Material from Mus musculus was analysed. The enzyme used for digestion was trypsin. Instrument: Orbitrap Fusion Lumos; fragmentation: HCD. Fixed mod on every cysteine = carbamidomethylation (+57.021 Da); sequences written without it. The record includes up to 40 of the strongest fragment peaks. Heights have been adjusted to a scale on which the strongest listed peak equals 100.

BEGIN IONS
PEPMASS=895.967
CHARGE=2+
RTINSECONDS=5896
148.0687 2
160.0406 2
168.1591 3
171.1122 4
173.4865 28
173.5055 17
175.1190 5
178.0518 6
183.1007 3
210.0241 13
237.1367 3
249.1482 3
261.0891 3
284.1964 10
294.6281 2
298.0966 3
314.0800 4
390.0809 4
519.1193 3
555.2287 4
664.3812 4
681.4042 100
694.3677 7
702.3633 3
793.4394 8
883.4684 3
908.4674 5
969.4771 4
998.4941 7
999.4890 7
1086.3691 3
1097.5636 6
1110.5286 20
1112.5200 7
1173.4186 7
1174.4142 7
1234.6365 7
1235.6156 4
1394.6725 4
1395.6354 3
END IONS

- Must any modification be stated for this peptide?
  None.

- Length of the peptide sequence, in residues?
  Length: 16 residues.

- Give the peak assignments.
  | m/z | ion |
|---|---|
| 175.12 | y1 +R |
| 681.40 | y6 |
| 883.47 | y8 +SD |
| 998.49 | y9 +D |
| 1097.56 | y10 +V |
| 1234.64 | y11 +H |
| 1394.67 | y12 +C |
| 171.11 | b2 +GI |
| 284.20 | b3 +L |
| 694.37 | b6 +LCH |
| 793.44 | b7 +V |
| 908.47 | b8 +D |
| 1110.53 | b10 +SD |
| 664.38 | y6-NH3 |
| 237.14 | internal-HV |
| 298.10 | internal-CH |
| 999.49 | y9 M+1 |

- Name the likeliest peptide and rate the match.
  {"GILLCHVDSDPPAQLR": "near certain, 99%"}

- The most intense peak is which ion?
  The ion observed at m/z 681.4042 is y6. It represents the last 6 residues (PPAQLR), charge 1+.

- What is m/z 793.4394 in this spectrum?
  It is b7 at m/z 793.4394: the first 7 residues (GILLCHV), charge 1+.

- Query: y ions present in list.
  y1, y6, y8, y9, y10, y11 and y12.

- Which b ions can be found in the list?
  b2, b3, b6, b7, b8 and b10.